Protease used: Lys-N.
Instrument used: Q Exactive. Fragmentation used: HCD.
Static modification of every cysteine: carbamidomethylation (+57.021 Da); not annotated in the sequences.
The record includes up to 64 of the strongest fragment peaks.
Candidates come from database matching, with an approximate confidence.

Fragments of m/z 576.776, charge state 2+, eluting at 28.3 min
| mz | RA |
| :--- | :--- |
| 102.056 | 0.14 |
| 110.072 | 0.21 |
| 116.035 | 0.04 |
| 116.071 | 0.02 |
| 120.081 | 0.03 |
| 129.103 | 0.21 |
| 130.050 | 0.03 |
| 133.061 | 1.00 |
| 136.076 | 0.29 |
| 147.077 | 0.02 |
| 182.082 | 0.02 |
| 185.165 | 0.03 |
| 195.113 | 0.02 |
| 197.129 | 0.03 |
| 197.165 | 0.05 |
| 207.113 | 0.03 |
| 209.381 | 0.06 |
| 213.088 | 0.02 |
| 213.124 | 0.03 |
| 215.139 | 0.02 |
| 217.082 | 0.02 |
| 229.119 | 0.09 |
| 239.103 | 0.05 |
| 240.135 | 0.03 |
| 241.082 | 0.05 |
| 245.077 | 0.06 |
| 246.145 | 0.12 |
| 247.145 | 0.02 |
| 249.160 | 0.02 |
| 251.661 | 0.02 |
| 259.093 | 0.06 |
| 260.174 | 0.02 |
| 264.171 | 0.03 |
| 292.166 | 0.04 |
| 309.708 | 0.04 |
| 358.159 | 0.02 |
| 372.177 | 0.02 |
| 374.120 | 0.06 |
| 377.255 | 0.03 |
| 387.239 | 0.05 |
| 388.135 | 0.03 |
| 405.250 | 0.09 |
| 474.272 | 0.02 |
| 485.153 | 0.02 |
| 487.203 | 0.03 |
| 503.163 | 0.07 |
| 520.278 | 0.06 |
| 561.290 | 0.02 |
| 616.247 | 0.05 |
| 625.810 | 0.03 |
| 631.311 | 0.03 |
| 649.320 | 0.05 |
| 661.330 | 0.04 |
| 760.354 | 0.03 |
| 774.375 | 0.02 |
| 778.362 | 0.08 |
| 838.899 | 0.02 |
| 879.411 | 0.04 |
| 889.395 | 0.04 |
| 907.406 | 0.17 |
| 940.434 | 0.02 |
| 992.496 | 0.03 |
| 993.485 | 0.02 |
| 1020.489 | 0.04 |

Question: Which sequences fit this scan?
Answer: KYIDEEELN (almost certain)

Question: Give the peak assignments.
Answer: 133.061: y1; 136.076: immonium Y; 907.406: b7; 102.056: immonium E; 246.145: y2; 405.250: b3; 229.119: y2-NH3; 778.362: b6; 503.163: internal-DEEE; 259.093: internal-EE; 520.278: b4; 245.077: internal-DE; 374.120: internal-DEE; 387.239: b3-H2O; 616.247: y5-NH3; 241.082: internal-EE-H2O; 649.320: b5; 879.411: a7; 116.035: y1-NH3; 1020.489: b8; 889.395: b7-H2O; 292.166: b2; 631.311: b5-H2O; 377.255: a3; 264.171: a2; 388.135: internal-EEE; 992.496: a8; 487.203: y4-NH3; 760.354: b6-H2O; 358.159: y3-NH3; 217.082: internal-DE-CO; 372.177: internal-EEL

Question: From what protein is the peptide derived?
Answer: Heat shock protein 90 (hsp90, A0A0M4HFL9), residues 269 to 277 (shared; other genes: 2).